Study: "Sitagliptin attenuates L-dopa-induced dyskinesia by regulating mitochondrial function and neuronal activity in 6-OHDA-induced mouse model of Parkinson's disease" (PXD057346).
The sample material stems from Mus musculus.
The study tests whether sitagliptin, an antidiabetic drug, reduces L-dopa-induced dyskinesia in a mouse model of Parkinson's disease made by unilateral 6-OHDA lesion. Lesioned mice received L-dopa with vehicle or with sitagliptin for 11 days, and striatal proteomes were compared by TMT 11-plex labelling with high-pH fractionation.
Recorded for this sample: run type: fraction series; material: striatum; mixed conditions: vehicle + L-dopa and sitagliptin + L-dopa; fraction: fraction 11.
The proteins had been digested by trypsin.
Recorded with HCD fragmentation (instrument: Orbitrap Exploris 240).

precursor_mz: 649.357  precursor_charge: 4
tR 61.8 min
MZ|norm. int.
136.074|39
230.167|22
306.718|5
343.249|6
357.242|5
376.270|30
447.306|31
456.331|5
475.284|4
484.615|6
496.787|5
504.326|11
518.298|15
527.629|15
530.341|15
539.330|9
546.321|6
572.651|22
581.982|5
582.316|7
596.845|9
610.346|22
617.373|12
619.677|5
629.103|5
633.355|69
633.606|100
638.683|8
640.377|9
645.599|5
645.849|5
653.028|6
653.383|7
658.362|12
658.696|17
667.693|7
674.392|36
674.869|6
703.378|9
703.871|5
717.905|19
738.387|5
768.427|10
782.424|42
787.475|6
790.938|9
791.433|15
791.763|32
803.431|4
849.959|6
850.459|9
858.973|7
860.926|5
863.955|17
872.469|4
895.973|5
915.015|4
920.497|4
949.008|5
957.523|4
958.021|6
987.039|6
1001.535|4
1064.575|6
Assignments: y1+ (376.270), y2+ (447.306), y5+ (738.387), b1+ (343.249), b2+ (456.331), b3++ (306.718), b11+++ (484.615), b12++ (790.938), b12+++ (527.629), b13++ (872.469), b13+++ (581.982), b14+++ (619.677), b15++ (957.523), b15+++ (638.683), b16+++ (667.693), y3-CH4SO+ (530.341), y4-CH4SO+ (617.373), y5-CH4SO+ (674.392), y6-CH4SO+ (787.475), b8-H2O++ (518.298), b9-NH3++ (596.845), b10-NH3++ (653.383), b11-NH3++ (717.905), b12-NH3++ (782.424), b13-NH3++ (863.955), b14-NH3++ (920.497), b15-NH3++ (949.008), prec-CH4SO++++ (633.355), immonium Y (136.074), tag ion (230.167), b13+++ iso1 (582.316), prec-CH4SO++++ iso1 (633.606), b12++ iso1 (791.433), b15++ iso1 (958.021)
Candidate sequences:
1. [TMT6plex]-IIREGPTGRLEEYLGSM[Oxidation]AK[TMT6plex] (prob. 99%)
Mods: a TMT 6/10/11-plex tag on the N-terminus, oxidation on M17 and a TMT 6/10/11-plex tag on K19 | Calculated mass: 2593.4304 Da | Explained intensity: 70% | Backbone bonds with an ion: 11 of 18 | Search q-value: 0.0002 | Precursor neutral mass: 2593.399 Da | Order taken from the database: E4-E11